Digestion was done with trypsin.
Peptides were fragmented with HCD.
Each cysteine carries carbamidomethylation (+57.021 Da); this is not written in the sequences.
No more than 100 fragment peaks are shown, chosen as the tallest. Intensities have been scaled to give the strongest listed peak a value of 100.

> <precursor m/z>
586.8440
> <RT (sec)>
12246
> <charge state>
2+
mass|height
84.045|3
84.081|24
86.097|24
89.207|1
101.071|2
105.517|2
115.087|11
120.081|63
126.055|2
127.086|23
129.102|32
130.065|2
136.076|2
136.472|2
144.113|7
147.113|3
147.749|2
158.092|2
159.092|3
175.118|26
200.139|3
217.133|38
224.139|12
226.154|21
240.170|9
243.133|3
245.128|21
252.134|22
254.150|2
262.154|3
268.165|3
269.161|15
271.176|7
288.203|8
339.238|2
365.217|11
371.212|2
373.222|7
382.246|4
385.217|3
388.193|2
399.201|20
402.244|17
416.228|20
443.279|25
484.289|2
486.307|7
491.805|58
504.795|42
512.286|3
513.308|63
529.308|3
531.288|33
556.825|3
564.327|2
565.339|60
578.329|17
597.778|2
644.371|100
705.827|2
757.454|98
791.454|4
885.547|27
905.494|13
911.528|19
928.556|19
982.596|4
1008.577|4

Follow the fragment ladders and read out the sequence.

Precursor at m/z 586.8440 and 2+, hence neutral mass 1171.673 Da.

y ions in order from the C-terminus, measured from water plus a proton (19.018):
y1 175.118: +156.100 = R
y2 288.203: +113.085 = L/I
y3 402.244: +114.041 = N
y4 531.288: +129.044 = E
y5 644.371: +113.083 = L/I
y6 757.454: +113.083 = L/I
y7 885.547: +128.093 = K
y8 982.596: +97.049 = P
From the last y ion to the intact peptide (MH+): 190.08 = F with the terminal +43.01

The b ions, taken from the N-terminus, build up from a proton (1.007):
b 416.228: +415.221 = residues left unassigned
b 529.308: +113.080 = L/I

[+43.0058]-FPKILENLR is the matched peptide, and its calculated mass is 1171.671 Da. Caveat: nothing in these steps tells L from I.

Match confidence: 0.99
Explained peaks: 84.05 (immonium E-18) | 84.08 (immonium K-17) | 86.10 (immonium L/I) | 120.08 (immonium F) | 158.09 (y1-17) | 175.12 (y1) | 226.15 (int PK) | 243.13 (int LE) | 271.18 (y2-17) | 288.20 (y2) | 339.24 (int PKI) | 385.22 (y3-17) | 399.20 (b3-17) | 402.24 (y3) | 416.23 (b3) | 443.28 (y7^2) | 491.81 (y8^2) | 512.29 (b4-17) | 529.31 (b4) | 531.29 (y4) | 578.33 (parent-17^2) | 644.37 (y5) | 757.45 (y6) | 885.55 (y7) | 982.60 (y8)